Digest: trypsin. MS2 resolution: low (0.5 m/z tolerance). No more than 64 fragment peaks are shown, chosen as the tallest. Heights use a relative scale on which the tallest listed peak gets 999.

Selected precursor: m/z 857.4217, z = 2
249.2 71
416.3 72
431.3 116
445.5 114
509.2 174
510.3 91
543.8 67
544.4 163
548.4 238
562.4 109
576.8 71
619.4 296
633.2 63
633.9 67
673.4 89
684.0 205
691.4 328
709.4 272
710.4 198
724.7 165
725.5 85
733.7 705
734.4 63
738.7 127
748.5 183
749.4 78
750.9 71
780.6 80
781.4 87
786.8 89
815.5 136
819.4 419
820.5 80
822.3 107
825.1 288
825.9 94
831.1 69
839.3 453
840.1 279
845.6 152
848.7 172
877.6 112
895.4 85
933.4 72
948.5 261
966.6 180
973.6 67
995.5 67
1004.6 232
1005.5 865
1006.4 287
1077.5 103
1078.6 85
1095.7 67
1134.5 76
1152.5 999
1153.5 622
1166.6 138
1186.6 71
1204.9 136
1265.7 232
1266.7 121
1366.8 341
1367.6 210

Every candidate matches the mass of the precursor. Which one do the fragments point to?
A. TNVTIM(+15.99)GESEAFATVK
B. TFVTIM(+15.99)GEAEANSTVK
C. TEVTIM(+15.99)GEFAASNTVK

Answer: B

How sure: 99%
Assignments:
548.4  y5
619.4  y6 +A
748.5  y7 +E
819.4  y8 +A
948.5  y9 +E
1005.5  y10 +G
1152.5  y11 +M(+15.99)
576.8  y11^2+
1265.7  y12 +I
1366.8  y13 +T
684.0  y13^2+
733.7  y14^2+ +V
249.2  b2 +TF
562.4  b5 +VTI
709.4  b6 +M(+15.99)
895.4  b8 +GE
966.6  b9 +A
1095.7  b10 +E
1166.6  b11 +A
416.3  y4-H2O
1134.5  y11-H2O
431.3  b4-H2O
544.4  b5-H2O
691.4  b6-H2O
1077.5  b10-H2O
848.7  precursor-H2O^2+
820.5  y8 iso1
1006.4  y10 iso1
1078.6  b10-H2O iso1
1153.5  y11 iso1
1266.7  y12 iso1